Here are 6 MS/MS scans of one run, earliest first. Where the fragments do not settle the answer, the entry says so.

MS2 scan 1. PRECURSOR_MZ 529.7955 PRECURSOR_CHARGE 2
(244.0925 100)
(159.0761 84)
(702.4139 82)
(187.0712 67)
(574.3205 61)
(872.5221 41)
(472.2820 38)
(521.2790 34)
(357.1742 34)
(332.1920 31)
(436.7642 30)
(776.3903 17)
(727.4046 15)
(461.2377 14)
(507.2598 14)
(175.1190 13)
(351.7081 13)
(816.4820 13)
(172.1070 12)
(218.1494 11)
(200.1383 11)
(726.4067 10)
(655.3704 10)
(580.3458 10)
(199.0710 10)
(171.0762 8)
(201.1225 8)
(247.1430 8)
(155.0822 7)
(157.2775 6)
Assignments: {"218.1494": "y2", "332.1920": "y3", "461.2377": "y4", "574.3205": "y5", "702.4139": "y6", "351.7081": "y6(2+)", "872.5221": "y8", "436.7642": "y8(2+)", "472.2820": "y9(2+)", "187.0712": "b2", "244.0925": "b3", "357.1742": "b4", "727.4046": "b7", "200.1383": "y2-H2O", "201.1225": "y2-NH3", "580.3458": "b6-H2O", "159.0761": "a2", "521.2790": "precursor-NH3(2+)"}
Rank 1: DAGLKLENAK - high, 99%
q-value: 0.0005

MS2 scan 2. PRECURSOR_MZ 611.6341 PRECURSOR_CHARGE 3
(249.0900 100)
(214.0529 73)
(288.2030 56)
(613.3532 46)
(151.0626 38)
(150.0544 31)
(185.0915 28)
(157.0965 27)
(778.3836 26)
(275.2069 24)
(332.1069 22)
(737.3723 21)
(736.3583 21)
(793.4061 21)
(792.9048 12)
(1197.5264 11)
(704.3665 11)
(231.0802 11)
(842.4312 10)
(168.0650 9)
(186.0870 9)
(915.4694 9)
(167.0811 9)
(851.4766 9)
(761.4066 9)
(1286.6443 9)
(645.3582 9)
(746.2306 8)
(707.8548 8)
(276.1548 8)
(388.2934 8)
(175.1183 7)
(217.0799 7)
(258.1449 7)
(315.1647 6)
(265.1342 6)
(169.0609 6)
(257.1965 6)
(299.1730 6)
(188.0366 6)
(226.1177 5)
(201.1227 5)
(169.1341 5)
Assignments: {"275.2069": "y2", "388.2934": "y3", "915.4694": "y7", "1286.6443": "y10", "707.8548": "y11(2+)", "736.3583": "y12(2+)", "792.9048": "y13(2+)", "249.0900": "b2", "257.1965": "y2-H2O", "851.4766": "y7-CH4SO", "704.3665": "y12-CH4SO(2+)", "185.0915": "b2-CH4SO", "231.0802": "b2-H2O", "299.1730": "int(IGQ)", "793.4061": "y13(2+)+i"}
Rank 1: TM(ox)IGQEELHNM(ox)EIKK - medium, 70% or TM(ox)IGQEELH(ox)NMEIKK - very low, 5%
The site of the modification is ambiguous.

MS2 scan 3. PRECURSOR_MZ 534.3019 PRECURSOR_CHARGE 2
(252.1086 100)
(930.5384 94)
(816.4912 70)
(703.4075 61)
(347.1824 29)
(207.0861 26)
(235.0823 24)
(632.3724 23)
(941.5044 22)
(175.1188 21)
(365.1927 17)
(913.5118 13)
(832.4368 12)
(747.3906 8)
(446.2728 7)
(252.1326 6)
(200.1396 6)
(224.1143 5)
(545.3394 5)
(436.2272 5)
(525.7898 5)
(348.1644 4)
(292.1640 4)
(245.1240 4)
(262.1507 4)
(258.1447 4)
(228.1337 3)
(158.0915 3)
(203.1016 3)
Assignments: none
Rank 1: no reliable match

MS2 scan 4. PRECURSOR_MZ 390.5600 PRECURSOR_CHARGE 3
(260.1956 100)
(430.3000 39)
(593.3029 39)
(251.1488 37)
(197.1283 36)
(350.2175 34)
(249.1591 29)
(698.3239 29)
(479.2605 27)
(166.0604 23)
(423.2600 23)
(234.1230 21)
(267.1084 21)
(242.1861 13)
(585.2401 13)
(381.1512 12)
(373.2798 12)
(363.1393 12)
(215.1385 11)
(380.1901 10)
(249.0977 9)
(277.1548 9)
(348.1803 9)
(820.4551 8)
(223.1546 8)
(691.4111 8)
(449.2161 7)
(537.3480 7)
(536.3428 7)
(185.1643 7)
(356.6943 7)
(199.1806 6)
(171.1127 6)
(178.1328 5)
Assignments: none
Rank 1: unidentified

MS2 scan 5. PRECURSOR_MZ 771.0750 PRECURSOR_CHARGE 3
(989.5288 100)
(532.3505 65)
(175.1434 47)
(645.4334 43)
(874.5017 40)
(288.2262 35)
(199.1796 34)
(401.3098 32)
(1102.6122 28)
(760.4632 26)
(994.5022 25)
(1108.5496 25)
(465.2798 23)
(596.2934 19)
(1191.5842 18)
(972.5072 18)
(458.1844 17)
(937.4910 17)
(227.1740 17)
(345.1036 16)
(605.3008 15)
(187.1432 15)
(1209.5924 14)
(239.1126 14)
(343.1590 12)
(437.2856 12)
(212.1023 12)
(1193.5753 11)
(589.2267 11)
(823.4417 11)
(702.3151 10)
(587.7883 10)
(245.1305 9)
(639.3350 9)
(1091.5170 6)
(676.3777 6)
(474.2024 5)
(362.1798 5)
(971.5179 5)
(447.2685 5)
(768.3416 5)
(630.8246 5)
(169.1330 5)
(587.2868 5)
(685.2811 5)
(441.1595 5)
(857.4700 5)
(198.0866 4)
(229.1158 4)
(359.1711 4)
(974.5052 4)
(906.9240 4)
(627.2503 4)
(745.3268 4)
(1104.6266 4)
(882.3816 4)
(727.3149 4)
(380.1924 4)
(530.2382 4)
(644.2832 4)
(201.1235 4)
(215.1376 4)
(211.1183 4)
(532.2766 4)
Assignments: none
Rank 1: not identified

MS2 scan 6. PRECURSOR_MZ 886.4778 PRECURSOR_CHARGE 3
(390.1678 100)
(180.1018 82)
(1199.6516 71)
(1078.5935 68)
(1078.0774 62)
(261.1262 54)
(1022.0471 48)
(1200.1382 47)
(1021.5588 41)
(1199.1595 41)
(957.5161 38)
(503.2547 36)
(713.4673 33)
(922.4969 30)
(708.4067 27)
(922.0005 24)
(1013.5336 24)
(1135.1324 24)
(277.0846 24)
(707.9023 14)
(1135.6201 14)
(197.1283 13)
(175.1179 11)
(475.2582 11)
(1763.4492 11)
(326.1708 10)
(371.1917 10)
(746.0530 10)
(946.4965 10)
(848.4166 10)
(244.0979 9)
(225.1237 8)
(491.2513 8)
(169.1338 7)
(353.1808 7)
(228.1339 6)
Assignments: none
Rank 1: none found

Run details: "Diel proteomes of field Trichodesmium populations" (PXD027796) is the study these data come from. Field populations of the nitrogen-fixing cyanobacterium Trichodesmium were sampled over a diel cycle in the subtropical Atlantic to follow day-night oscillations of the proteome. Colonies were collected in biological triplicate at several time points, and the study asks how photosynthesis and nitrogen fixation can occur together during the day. Sample conditions: organism: Trichodesmium; material: colonies of mixed morphology; setting: open ocean surface, subtropical Atlantic; extract: SDS protein extract, tryptic digest. Enzymatic digestion was performed using trypsin. Instrument | Q Exactive HF.